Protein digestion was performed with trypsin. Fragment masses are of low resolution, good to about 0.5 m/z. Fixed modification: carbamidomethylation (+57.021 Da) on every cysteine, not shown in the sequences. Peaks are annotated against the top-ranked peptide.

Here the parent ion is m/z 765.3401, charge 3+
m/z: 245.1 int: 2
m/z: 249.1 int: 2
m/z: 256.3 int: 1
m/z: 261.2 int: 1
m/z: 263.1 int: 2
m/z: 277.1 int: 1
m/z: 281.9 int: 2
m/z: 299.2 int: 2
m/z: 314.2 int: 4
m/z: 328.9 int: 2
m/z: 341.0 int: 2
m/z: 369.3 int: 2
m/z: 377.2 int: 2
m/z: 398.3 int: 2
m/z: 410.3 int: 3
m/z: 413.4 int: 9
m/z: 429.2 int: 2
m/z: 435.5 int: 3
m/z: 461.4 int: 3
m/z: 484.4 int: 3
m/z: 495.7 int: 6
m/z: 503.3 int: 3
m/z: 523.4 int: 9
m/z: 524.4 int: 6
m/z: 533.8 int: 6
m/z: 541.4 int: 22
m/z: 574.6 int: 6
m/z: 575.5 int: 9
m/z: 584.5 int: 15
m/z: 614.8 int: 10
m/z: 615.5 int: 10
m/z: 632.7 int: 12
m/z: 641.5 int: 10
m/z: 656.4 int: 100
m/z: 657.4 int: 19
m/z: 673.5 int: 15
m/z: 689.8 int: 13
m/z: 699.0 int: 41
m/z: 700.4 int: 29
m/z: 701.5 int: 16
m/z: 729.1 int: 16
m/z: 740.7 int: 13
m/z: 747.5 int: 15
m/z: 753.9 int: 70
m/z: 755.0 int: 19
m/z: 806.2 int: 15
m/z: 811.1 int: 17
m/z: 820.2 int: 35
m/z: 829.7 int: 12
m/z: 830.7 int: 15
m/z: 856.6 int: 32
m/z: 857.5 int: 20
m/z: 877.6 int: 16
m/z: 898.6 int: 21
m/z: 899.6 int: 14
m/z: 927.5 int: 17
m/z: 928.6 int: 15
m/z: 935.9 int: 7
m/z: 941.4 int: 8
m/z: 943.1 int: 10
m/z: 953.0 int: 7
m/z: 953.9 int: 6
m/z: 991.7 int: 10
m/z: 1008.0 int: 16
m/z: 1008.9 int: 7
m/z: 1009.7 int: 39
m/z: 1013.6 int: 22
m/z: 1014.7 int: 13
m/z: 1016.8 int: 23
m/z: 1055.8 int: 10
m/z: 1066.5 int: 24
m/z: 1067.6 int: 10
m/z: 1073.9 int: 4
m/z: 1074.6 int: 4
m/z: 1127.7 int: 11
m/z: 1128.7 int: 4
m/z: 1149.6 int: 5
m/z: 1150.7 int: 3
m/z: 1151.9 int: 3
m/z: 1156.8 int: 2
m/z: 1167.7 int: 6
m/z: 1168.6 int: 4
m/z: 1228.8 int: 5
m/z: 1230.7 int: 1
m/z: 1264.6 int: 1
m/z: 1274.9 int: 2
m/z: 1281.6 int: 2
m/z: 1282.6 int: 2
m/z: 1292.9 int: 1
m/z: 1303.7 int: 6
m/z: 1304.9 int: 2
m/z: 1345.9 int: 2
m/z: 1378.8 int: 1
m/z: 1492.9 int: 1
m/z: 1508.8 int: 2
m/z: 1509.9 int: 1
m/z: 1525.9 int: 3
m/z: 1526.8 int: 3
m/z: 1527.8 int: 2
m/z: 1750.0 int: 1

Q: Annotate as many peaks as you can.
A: 263.1 b2 | 314.2 y2 | 328.9 y5^2 | 410.3 b3 | 413.4 y3 | 523.4 y4-H2O | 533.8 b9^2 | 541.4 y4 | 575.5 b10-H2O^2 | 584.5 b10^2 | 614.8 y10^2 | 641.5 b11^2 | 656.4 y5 | 657.4 y5 M+1 | 689.8 b12-H2O^2 | 699.0 b12^2 | 729.1 y12^2 | 811.1 b14-H2O^2 | 820.2 b14^2 | 877.6 b15^2 | 898.6 y7 | 941.4 b16^2 | 943.1 y16^2 | 1013.6 y8 | 1014.7 y8 M+1 | 1016.8 y17^2 | 1055.8 b18^2 | 1066.5 b9 | 1067.6 b9 M+1 | 1073.9 y18^2 | 1127.7 y9 | 1128.7 y9 M+1 | 1149.6 b10-H2O | 1150.7 b10-H2O M+1 | 1167.7 b10 | 1168.6 b10 M+1 | 1228.8 y10 | 1281.6 b11 | 1282.6 b11 M+1

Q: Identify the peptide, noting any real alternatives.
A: FDFSHFGPMTNDEIDQVER(+10.01) - 0.99